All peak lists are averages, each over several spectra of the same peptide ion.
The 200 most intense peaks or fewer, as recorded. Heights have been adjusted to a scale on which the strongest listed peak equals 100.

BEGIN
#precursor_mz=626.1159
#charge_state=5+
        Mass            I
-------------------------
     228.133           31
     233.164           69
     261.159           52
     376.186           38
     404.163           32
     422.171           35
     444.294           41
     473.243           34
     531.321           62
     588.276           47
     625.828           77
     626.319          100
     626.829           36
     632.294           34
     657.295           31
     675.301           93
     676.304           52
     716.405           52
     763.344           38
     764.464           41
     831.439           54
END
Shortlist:
1) TRTNN(+0.98)SIASSHILALNYDHWHYSVVAR: 0.40
2) TRTN(+0.98)NSIASSHILALNYDHWHYSVVAR: 0.20
Same sequence; the site is what is uncertain.
Identified fragments, taking the likeliest candidate: int(LN) at 228.133 | y4+ at 444.294 | b4+ at 473.243 | y5+ at 531.321 | b5+ at 588.276 | b6-H2O+ at 657.295 | b6+ at 675.301 | b6+ 13C at 676.304 | y7+ at 831.439

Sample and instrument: organism=Escherichia coli. The data were collected using HCD fragmentation.